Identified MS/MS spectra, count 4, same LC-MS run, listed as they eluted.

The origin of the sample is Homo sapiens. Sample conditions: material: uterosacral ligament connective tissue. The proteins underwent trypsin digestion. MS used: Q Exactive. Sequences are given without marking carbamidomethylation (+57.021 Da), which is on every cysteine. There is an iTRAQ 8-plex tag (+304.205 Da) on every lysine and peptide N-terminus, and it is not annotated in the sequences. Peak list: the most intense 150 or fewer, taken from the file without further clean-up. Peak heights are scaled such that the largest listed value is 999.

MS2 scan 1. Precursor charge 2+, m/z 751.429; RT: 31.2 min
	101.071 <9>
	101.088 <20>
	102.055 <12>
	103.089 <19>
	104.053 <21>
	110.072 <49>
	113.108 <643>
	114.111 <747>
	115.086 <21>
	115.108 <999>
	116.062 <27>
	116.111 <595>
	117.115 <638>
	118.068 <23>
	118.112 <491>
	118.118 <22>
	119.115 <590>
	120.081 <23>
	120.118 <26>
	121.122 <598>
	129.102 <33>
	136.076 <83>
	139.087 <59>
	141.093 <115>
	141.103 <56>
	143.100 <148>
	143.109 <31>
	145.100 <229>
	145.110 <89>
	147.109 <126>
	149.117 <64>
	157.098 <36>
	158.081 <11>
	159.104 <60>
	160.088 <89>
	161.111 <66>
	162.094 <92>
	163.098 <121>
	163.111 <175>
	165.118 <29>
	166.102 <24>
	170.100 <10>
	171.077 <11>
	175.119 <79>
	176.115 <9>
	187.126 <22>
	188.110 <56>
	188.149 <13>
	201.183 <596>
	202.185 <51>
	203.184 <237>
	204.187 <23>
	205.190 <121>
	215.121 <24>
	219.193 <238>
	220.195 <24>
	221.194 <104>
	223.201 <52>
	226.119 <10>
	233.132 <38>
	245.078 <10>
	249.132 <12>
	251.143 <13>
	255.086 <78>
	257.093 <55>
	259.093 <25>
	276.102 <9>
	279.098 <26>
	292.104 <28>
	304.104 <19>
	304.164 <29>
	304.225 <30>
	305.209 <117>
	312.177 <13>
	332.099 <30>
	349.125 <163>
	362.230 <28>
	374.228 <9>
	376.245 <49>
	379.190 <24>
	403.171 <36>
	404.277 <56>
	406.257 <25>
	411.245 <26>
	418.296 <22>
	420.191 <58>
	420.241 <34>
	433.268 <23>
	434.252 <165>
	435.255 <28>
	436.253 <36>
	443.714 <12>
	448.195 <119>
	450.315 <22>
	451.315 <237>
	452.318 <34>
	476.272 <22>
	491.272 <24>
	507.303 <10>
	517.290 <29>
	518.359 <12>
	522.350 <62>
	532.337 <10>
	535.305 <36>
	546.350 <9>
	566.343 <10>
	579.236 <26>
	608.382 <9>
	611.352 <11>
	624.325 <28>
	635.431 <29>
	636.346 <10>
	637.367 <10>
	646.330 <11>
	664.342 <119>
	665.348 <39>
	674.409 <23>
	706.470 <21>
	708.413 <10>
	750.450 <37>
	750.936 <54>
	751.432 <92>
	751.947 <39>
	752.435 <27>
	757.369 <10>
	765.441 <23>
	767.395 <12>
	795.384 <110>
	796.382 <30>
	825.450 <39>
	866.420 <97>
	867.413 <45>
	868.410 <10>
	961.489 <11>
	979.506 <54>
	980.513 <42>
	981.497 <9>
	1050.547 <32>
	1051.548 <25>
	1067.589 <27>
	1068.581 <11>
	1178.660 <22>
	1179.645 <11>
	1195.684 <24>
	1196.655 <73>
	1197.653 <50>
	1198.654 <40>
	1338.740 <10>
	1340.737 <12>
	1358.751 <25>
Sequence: ETEMALAK via the M+1 peak
Probability: 0.99
Assigned peaks:
| m/z | ion |
|---|---|
| 451.315 | y1+ |
| 522.350 | y2+ |
| 635.431 | y3+ |
| 706.470 | y4+ |
| 1067.589 | y7+ |
| 434.252 | b1+ |
| 535.305 | b2+ |
| 664.342 | b3+ |
| 795.384 | b4+ |
| 866.420 | b5+ |
| 979.506 | b6+ |
| 1050.547 | b7+ |
| 517.290 | b2-H2O+ |
| 646.330 | b3-H2O+ |
| 961.489 | b6-H2O+ |
| 406.257 | a1+ |
| 507.303 | a2+ |
| 636.346 | a3+ |
| 102.055 | E immonium |
| 104.053 | M immonium |
| 305.209 | tag ion |
| 113.108 | reporter ion |
| 114.111 | reporter ion |
| 115.108 | reporter ion |
| 116.111 | reporter ion |
| 117.115 | reporter ion |
| 118.112 | reporter ion |
| 118.118 | reporter ion |
| 119.115 | reporter ion |
| 120.118 | reporter ion |
| 121.122 | reporter ion |
| 435.255 | b1+ iso1 |
| 452.318 | y1+ iso1 |
| 665.348 | b3+ iso1 |
| 796.382 | b4+ iso1 |
| 980.513 | b6+ iso1 |
| 1051.548 | b7+ iso1 |

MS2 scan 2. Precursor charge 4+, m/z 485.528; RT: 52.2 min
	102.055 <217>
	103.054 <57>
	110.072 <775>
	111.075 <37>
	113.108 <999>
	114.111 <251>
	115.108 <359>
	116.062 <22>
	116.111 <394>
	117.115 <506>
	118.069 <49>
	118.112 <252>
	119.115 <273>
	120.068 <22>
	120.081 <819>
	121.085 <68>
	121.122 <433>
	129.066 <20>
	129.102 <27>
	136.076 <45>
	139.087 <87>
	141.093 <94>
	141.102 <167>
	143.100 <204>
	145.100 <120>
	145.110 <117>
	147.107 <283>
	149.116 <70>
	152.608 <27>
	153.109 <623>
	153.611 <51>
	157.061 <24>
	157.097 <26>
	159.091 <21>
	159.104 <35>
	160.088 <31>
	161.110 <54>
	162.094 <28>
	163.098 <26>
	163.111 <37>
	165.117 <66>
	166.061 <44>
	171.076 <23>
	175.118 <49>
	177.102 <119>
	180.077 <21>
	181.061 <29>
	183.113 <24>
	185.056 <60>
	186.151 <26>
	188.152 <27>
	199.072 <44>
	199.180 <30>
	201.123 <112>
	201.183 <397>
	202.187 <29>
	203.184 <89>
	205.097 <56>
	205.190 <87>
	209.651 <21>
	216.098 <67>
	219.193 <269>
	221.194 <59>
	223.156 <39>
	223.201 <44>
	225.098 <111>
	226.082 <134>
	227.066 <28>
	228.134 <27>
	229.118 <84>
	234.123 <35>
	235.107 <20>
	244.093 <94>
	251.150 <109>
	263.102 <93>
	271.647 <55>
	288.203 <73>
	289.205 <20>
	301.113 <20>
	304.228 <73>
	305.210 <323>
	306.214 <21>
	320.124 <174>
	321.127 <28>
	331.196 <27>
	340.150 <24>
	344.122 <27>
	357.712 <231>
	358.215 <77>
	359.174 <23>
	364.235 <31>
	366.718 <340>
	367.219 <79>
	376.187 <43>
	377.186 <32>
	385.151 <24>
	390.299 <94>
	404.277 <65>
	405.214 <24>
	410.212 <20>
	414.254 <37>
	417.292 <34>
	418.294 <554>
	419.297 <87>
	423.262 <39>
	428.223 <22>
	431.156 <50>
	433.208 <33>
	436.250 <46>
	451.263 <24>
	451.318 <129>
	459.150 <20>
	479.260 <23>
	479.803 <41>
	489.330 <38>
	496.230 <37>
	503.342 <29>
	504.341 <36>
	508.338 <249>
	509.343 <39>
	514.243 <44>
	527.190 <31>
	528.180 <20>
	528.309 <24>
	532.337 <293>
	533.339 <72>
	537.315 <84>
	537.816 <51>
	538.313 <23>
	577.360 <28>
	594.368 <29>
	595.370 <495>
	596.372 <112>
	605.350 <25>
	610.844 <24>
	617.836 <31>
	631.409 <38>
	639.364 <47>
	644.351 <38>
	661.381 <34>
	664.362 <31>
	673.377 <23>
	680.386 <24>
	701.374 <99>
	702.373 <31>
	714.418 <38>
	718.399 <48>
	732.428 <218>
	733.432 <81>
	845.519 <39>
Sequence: INEGFDLLHSGK via the M+1 peak
Probability: 0.99
Assigned peaks:
| m/z | ion |
|---|---|
| 451.318 | y1+ |
| 508.338 | y2+ |
| 595.370 | y3+ |
| 732.428 | y4+ |
| 366.718 | y4++ |
| 845.519 | y5+ |
| 423.262 | y5++ |
| 479.803 | y6++ |
| 537.315 | y7++ |
| 610.844 | y8++ |
| 639.364 | y9++ |
| 418.294 | b1+ |
| 532.337 | b2+ |
| 661.381 | b3+ |
| 718.399 | b4+ |
| 577.360 | y3-H2O+ |
| 714.418 | y4-H2O+ |
| 357.712 | y4-H2O++ |
| 414.254 | y5-H2O++ |
| 528.309 | y7-H2O++ |
| 644.351 | b3-NH3+ |
| 701.374 | b4-NH3+ |
| 390.299 | a1+ |
| 504.341 | a2+ |
| 301.113 | int(NEG) |
| 320.124 | int(GFD) |
| 364.235 | int(LLH) |
| 376.187 | int(FDL) |
| 433.208 | int(GFDL) |
| 451.263 | int(LLHS) |
| 479.260 | int(DLLH) |
| 102.055 | E immonium |
| 110.072 | H immonium |
| 305.210 | tag ion |
| 113.108 | reporter ion |
| 114.111 | reporter ion |
| 115.108 | reporter ion |
| 116.111 | reporter ion |
| 117.115 | reporter ion |
| 118.112 | reporter ion |
| 119.115 | reporter ion |
| 121.122 | reporter ion |
| 111.075 | H immonium iso1 |
| 306.214 | tag ion iso1 |
| 321.127 | int(GFD) iso1 |
| 358.215 | y4-H2O++ iso1 |
| 367.219 | y4++ iso1 |
| 419.297 | b1+ iso1 |
| 509.343 | y2+ iso1 |
| 533.339 | b2+ iso1 |
| 537.816 | y7++ iso1 |
| 538.313 | y7++ iso2 |
| 596.372 | y3+ iso1 |
| 702.373 | b4-NH3+ iso1 |
| 733.432 | y4+ iso1 |

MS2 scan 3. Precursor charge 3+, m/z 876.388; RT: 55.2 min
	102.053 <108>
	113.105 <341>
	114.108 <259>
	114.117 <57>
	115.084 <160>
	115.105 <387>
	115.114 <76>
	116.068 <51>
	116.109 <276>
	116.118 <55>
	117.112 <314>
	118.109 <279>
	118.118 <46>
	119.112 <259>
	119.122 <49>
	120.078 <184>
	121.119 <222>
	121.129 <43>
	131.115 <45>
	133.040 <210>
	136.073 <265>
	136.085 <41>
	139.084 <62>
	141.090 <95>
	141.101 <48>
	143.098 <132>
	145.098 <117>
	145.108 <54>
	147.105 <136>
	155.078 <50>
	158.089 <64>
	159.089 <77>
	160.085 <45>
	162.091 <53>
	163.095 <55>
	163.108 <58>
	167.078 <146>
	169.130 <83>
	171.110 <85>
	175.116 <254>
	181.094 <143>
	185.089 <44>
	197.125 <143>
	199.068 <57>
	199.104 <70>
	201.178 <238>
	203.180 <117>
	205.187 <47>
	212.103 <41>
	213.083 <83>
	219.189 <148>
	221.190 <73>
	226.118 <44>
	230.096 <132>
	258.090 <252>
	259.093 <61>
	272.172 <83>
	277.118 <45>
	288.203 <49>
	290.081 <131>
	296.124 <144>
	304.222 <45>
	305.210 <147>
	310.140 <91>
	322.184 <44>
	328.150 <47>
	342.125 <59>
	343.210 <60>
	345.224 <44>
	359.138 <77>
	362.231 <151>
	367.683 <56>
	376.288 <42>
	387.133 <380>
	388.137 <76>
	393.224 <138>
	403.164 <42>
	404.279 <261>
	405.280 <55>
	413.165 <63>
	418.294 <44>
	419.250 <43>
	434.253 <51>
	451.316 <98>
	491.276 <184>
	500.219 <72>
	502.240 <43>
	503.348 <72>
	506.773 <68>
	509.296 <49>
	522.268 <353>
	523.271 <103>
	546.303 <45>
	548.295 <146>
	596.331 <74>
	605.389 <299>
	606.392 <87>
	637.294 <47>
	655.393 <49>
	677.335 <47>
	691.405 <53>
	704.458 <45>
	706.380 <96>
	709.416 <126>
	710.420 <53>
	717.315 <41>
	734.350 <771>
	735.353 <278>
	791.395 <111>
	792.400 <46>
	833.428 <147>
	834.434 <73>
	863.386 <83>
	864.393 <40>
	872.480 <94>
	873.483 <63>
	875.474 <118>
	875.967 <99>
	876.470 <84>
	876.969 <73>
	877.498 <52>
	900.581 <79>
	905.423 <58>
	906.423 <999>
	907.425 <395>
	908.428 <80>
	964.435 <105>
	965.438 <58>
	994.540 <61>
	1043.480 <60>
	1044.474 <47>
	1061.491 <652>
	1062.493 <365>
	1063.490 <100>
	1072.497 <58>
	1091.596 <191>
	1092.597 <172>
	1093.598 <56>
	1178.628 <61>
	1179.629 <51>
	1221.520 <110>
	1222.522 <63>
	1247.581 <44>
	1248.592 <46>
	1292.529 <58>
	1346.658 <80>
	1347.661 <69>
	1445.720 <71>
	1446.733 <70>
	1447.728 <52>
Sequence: GEGWGDPCELCPTEPDEAFR via the M+1 peak
Probability: 0.99
Assigned peaks:
| m/z | ion |
|---|---|
| 175.116 | y1+ |
| 322.184 | y2+ |
| 393.224 | y3+ |
| 522.268 | y4+ |
| 637.294 | y5+ |
| 734.350 | y6+ |
| 367.683 | y6++ |
| 863.386 | y7+ |
| 964.435 | y8+ |
| 1061.491 | y9+ |
| 1221.520 | y10+ |
| 362.231 | b1+ |
| 491.276 | b2+ |
| 548.295 | b3+ |
| 791.395 | b5+ |
| 906.423 | b6+ |
| 1292.529 | b9+ |
| 158.089 | y1-NH3+ |
| 310.140 | y5-H2O++ |
| 717.315 | y6-NH3+ |
| 1043.480 | y9-H2O+ |
| 328.150 | int(PTE) |
| 359.138 | int(CPT) |
| 387.133 | int(PCE) |
| 403.164 | int(CEL) |
| 413.165 | int(PDEA) |
| 500.219 | int(PCEL) |
| 159.089 | W immonium |
| 305.210 | tag ion |
| 113.105 | reporter ion |
| 114.108 | reporter ion |
| 114.117 | reporter ion |
| 115.105 | reporter ion |
| 115.114 | reporter ion |
| 116.109 | reporter ion |
| 116.118 | reporter ion |
| 117.112 | reporter ion |
| 118.109 | reporter ion |
| 118.118 | reporter ion |
| 119.112 | reporter ion |
| 119.122 | reporter ion |
| 121.119 | reporter ion |
| 388.137 | int(PCE) iso1 |
| 523.271 | y4+ iso1 |
| 735.353 | y6+ iso1 |
| 792.400 | b5+ iso1 |
| 864.393 | y7+ iso1 |
| 907.425 | b6+ iso1 |
| 908.428 | b6+ iso2 |
| 965.438 | y8+ iso1 |
| 1044.474 | y9-H2O+ iso1 |
| 1062.493 | y9+ iso1 |
| 1063.490 | y9+ iso2 |
| 1222.522 | y10+ iso1 |

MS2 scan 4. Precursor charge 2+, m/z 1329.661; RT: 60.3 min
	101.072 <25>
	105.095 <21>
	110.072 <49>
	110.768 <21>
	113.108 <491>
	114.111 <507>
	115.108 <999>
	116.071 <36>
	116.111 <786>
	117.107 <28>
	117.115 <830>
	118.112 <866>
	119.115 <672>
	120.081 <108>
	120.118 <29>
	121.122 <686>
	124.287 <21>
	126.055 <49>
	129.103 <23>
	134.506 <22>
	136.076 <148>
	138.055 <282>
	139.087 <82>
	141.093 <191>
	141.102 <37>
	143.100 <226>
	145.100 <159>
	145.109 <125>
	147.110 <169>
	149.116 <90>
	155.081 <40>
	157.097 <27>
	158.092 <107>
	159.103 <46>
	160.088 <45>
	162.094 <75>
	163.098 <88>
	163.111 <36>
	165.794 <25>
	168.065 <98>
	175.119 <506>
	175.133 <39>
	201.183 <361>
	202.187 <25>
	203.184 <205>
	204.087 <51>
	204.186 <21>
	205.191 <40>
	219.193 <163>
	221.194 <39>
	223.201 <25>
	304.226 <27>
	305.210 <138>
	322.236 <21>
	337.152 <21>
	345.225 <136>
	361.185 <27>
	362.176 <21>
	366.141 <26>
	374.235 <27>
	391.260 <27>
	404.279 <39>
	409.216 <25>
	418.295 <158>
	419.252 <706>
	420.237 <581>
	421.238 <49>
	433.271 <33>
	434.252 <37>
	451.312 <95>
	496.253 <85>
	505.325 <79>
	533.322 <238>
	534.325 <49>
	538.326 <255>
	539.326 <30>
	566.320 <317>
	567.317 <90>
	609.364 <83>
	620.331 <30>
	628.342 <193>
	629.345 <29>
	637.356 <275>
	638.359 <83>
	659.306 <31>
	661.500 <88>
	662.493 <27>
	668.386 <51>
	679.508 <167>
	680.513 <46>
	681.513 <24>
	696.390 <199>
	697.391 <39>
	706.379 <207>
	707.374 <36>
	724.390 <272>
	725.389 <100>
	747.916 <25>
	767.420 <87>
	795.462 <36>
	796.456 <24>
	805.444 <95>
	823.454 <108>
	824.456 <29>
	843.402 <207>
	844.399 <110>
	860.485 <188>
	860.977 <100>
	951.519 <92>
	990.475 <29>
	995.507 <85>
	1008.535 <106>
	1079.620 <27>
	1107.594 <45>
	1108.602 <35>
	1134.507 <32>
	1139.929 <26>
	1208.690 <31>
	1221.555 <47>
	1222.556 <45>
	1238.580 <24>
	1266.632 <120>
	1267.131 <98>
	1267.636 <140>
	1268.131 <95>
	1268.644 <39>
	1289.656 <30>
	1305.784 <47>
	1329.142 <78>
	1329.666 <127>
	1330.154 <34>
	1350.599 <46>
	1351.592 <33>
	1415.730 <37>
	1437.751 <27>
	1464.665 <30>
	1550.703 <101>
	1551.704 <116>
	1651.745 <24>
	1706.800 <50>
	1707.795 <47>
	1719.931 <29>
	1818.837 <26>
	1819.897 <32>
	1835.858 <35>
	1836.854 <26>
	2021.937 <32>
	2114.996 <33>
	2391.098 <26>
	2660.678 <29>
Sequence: NFASVQGVSLESGSFPSYSAYR via the M+1 peak
Probability: 0.99
Assigned peaks:
| m/z | ion |
|---|---|
| 175.119 | y1+ |
| 409.216 | y3+ |
| 496.253 | y4+ |
| 659.306 | y5+ |
| 843.402 | y7+ |
| 990.475 | y8+ |
| 1134.507 | y10+ |
| 1221.555 | y11+ |
| 1350.599 | y12+ |
| 1550.703 | y14+ |
| 1706.800 | y16+ |
| 419.252 | b1+ |
| 566.320 | b2+ |
| 637.356 | b3+ |
| 724.390 | b4+ |
| 823.454 | b5+ |
| 951.519 | b6+ |
| 1008.535 | b7+ |
| 1107.594 | b8+ |
| 158.092 | y1-NH3+ |
| 620.331 | b3-NH3+ |
| 706.379 | b4-H2O+ |
| 805.444 | b5-H2O+ |
| 391.260 | a1+ |
| 538.326 | a2+ |
| 609.364 | a3+ |
| 696.390 | a4+ |
| 795.462 | a5+ |
| 101.072 | Q immonium |
| 136.076 | Y immonium |
| 305.210 | tag ion |
| 113.108 | reporter ion |
| 114.111 | reporter ion |
| 115.108 | reporter ion |
| 116.111 | reporter ion |
| 117.107 | reporter ion |
| 117.115 | reporter ion |
| 118.112 | reporter ion |
| 119.115 | reporter ion |
| 120.118 | reporter ion |
| 121.122 | reporter ion |
| 539.326 | a2+ iso1 |
| 638.359 | b3+ iso1 |
| 697.391 | a4+ iso1 |
| 725.389 | b4+ iso1 |
| 824.456 | b5+ iso1 |
| 844.399 | y7+ iso1 |
| 1108.602 | b8+ iso1 |
| 1222.556 | y11+ iso1 |
| 1351.592 | y12+ iso1 |
| 1551.704 | y14+ iso1 |
| 1707.795 | y16+ iso1 |